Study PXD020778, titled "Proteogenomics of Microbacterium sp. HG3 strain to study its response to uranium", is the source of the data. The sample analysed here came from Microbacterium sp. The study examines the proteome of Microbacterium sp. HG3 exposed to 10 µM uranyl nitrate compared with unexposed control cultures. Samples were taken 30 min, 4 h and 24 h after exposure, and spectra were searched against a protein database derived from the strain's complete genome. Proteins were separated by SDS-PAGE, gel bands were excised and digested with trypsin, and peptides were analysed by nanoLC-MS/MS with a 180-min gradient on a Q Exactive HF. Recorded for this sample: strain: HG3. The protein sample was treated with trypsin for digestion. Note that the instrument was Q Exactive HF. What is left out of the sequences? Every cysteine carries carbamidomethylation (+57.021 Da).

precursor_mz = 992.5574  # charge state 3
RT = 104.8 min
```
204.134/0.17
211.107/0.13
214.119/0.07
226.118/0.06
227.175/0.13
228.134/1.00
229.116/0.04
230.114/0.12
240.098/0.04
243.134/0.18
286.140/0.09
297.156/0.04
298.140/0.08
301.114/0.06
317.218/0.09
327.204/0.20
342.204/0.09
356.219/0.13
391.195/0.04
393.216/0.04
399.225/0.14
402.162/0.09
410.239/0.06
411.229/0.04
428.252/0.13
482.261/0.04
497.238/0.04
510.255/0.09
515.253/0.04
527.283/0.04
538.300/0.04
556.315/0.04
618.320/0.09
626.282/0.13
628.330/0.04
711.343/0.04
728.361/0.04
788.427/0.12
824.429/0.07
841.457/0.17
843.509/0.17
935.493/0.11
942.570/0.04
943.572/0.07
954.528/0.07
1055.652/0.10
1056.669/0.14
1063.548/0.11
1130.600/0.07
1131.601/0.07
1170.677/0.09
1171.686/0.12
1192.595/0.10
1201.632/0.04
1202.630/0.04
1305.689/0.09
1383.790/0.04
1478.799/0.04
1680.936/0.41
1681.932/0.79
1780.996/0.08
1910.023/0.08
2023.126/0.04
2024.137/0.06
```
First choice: LNVTQGDLIIEVPAENVDLVGVRDVIGK
P(correct): 0.99
Molecular formula: C131H223N35O43
Explained intensity: 74%
Bonds covered: 15 of 27
Protein match: CarD family transcriptional regulator (NMQ05_13695, A0ACD4B3E5)
Protein positions: 37-64
Measured neutral mass: 2974.650 Da
Order not shown by the fragments: L1-N2, G6-D7, I10-V12, P13-E15, N16-V17, G21-V25, G27-K28
Interpreted peaks:
y2 204.134
b2-NH3 211.107
internal NV 214.119
internal LI 227.175
b2 228.134
internal TQ 230.114
internal IE 243.134
internal GDL 286.140
internal PAE 298.140
internal QGD 301.114
y3 317.218
b3 327.204
internal DLI 342.204
internal IIE 356.219
internal GDLI 399.225
internal TQGD 402.162
b4-H2O 410.239
b4-NH3 411.229
b4 428.252
b5-H2O 538.300
b5 556.315
internal PAENVD 626.282
b7-NH3 711.343
b7 728.361
b8-NH3 824.429
b8 841.457
y8 843.509
y9 942.570
b9 954.528
y10 1055.652
y11 1170.677
y11 M+1 1171.686
y13 1383.790
y16 1680.936
y16 M+1 1681.932